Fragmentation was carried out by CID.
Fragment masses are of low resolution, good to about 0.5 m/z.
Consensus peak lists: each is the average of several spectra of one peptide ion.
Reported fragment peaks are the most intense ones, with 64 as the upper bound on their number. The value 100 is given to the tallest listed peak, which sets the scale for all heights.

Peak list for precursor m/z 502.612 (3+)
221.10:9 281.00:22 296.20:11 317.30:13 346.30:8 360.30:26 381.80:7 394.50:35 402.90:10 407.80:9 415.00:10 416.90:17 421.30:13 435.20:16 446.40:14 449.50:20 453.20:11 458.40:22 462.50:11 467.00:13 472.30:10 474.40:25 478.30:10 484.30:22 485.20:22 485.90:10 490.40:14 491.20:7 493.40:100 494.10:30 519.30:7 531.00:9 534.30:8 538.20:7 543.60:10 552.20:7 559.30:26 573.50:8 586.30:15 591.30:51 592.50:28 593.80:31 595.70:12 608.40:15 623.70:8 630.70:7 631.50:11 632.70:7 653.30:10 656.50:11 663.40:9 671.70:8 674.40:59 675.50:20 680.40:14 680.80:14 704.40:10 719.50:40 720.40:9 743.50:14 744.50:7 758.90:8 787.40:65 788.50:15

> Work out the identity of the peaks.
y3 = 317.30; y5 = 559.30; y6 = 674.40; y7 = 787.40; y7^2 = 394.50; y8^2 = 458.40; y10^2 = 543.60; b4 = 478.30; b5 = 591.30; b5^2 = 296.20; b6 = 719.50; b6^2 = 360.30; b7^2 = 416.90; b8^2 = 474.40; b9^2 = 531.00; b11^2 = 623.70; y10-H2O^2 = 534.30; b12^2 or y12-H2O^2 = 680.40; y6 M+1 = 675.50; b6 M+1 = 720.40; y7 M+1 = 788.50

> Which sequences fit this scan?
KYEGLQLDLEGLK, probability 99%

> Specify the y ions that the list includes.
y3, y5, y6, y7, y8 and y10.

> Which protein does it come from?
Myosin type-2 heavy chain 1 (myo2, Q9USI6), residues 1173 to 1185.